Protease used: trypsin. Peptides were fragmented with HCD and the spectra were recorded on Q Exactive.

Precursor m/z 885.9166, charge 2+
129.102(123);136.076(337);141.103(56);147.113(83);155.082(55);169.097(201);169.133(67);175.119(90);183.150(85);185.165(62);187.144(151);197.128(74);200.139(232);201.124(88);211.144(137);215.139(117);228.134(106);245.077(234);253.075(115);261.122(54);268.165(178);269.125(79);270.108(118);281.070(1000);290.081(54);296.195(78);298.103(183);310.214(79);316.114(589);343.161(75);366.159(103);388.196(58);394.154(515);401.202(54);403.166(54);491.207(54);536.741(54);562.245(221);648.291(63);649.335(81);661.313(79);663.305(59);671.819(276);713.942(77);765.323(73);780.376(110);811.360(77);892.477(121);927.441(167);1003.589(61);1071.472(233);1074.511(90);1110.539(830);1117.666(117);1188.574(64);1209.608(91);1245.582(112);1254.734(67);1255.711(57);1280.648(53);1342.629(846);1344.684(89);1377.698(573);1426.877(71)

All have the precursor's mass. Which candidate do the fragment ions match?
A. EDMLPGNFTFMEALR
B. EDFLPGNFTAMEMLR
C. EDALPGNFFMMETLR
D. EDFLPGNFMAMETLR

C

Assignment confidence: 99%
Assigned peaks: y1 +R = 175.119, y5 = 649.335, y6 +M = 780.376, y7 +F = 927.441, y8 +F = 1074.511, y10 +GN = 1245.582, y11 +P = 1342.629, y11^2+ = 671.819, b2 +ED = 245.077, b3 +A = 316.114, y11-NH3^2+ = 663.305, b3-H2O = 298.103, LPG internal = 268.165, PGN internal = 269.125